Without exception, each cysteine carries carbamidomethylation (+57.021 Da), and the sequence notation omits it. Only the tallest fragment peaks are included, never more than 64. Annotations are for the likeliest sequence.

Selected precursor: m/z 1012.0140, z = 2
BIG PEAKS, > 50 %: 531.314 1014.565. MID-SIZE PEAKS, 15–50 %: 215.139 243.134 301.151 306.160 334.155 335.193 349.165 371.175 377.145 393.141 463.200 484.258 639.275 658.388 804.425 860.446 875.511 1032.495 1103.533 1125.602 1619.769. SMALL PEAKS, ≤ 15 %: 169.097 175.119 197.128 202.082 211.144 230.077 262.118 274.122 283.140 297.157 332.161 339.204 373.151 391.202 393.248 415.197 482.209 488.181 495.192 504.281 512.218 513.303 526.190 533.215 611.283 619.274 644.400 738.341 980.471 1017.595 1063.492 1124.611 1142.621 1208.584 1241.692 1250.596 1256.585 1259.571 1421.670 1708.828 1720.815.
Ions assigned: 335.193 is y(3)+, 531.314 is y(5)+, 644.400 is y(6)+, 804.425 is y(7)+, 1014.565 is y(9)+, 1142.621 is y(10)+, 1241.692 is y(11)+, 243.134 is b(2)+, 619.274 is b(5)+, 513.303 is y(5)-H2O+, 1124.611 is y(10)-H2O+, 1125.602 is y(10)-NH3+, 215.139 is a(2)+, 339.204 is internal QPI, 371.175 is internal PIC, 377.145 is internal FND, 393.141 is internal NDY, 484.258 is internal PICL
Proposed sequence: IEFNDYVQPICLPVSTK, 0.99
Modified residues: only the fixed ones; Molecular formula: C92H143N21O28S; Monoisotopic mass: 2022.0132 Da; Mass error: +0.1 ppm; Bond coverage: 9 of 16; Precursor neutral mass: 2022.013 Da; Residues the ladder does not order: I1-E2, F3-D5, P9-I10, P13-V14, S15-K17
Probably mixed in: FWEVISDEHGITPTGNFAGDSDLQLER (3+, m/z 1011.81): 175.119 is y(1)+, 334.155 is b(2)+, 463.200 is b(3)+, 658.388 is y(5)+, 860.446 is y(7)+, 1032.495 is y(9)+, 1103.533 is y(10)+, 1250.596 is y(11)+, 1421.670 is y(13)+, 1619.769 is y(15)+, 1720.815 is y(16)+

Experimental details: Recorded for this sample: organism: Cuerna striata; material: spermatostyles (pooled from several males); extract: SDS-PAGE gel slice, in-gel tryptic digest; fraction: gel slice 2. Protein digestion was performed with trypsin. Tandem mass spectra were obtained on Orbitrap Fusion Lumos.